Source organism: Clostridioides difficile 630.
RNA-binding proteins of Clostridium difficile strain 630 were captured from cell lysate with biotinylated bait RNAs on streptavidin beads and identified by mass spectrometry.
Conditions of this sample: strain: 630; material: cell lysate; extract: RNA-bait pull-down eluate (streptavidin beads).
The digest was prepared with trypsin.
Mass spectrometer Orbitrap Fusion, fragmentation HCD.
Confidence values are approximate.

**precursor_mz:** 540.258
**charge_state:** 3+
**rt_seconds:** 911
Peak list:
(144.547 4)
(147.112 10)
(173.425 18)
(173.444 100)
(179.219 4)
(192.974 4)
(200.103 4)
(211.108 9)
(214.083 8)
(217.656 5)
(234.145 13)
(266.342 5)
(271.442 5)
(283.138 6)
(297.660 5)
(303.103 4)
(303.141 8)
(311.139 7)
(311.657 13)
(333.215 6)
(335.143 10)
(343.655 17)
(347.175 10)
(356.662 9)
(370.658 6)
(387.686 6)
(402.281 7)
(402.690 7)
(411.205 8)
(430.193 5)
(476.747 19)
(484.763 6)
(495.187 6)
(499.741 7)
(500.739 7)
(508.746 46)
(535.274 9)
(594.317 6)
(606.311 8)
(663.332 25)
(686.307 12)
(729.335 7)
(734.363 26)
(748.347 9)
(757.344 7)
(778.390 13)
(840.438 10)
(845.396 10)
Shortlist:
  GGGRPNM[+15.9949]AQAGASDVSK	0.99
Molecular formula: C63H107N23O25S | Theoretical neutral mass: 1617.7529 Da | Bonds covered: 9 of 16 | Source protein: Alanine--tRNA ligase (alaS, Q18BE7) | Residues: 846-862 | Species: Clostridioides difficile
Interpreted peaks: 147.112 -> y1, 200.103 -> int. AGA, 234.145 -> y2, 333.215 -> y3, 335.143 -> b7-17^2, 343.655 -> b7^2, 370.658 -> b8-17^2, 535.274 -> y5, 606.311 -> y6, 663.332 -> y7, 686.307 -> b7, 734.363 -> y8, 757.344 -> b8, 845.396 -> y9-17